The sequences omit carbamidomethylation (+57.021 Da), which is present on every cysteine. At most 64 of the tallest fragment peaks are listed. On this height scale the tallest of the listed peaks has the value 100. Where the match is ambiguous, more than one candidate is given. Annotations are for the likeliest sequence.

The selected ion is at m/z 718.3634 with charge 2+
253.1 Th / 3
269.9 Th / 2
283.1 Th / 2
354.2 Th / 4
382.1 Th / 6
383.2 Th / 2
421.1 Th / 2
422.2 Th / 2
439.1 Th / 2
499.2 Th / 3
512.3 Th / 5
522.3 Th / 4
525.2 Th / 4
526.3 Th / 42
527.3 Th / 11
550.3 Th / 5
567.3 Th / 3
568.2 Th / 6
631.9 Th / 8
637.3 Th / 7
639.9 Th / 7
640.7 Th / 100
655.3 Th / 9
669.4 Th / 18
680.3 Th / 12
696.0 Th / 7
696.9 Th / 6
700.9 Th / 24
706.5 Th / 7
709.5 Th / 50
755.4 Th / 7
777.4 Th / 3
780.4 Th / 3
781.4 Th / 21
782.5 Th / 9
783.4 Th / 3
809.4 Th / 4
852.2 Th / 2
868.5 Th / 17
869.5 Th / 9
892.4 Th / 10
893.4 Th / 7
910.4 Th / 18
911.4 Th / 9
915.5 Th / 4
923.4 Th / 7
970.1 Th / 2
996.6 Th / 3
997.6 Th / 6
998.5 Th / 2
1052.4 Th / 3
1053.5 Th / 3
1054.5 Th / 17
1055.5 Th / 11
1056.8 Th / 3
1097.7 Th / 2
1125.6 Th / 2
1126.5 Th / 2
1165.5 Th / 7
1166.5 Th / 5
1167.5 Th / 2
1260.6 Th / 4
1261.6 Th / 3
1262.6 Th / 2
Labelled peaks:
- y4, 526.3
- y7 +PGT, 781.4
- y8 +S, 868.5
- y9 +E, 997.6
- y9^2, 499.2
- y10 +G, 1054.5
- y13^2 +PGA, 640.7
- b5, 382.1
- b6 +G, 439.1
- b7 +E, 568.2
- b8 +S, 655.3
- b10 +PG, 809.4
- b11 +T, 910.4
- y12-17, 1165.5
- b6-17, 422.2
- b7-18, 550.3
- b8-18, 637.3
- b11-18, 892.4
- a5, 354.2
- p-18^2, 709.5
- b5 M+1, 383.2
- y4 M+1, 527.3
- y7 M+1, 782.5
- y8 M+1, 869.5
- b11-18 M+1, 893.4
- b11 M+1, 911.4
- y9 M+1, 998.5
- y10 M+1, 1055.5
- y12-17 M+1, 1166.5
Top hit: VGPGAGESPGTPPFR(+10) [firm]
Formula: C57[13C]6H96N14[15N]4O20
Precursor error: -0.6 ppm
Bond coverage: 7 of 14
Neutral mass: 1434.712 Da

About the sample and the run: The analysed material came from Homo sapiens. Proteins were proteolysed with trypsin. The mass spectrometer was LTQ Orbitrap Elite. MS2 resolution: low (0.5 m/z tolerance).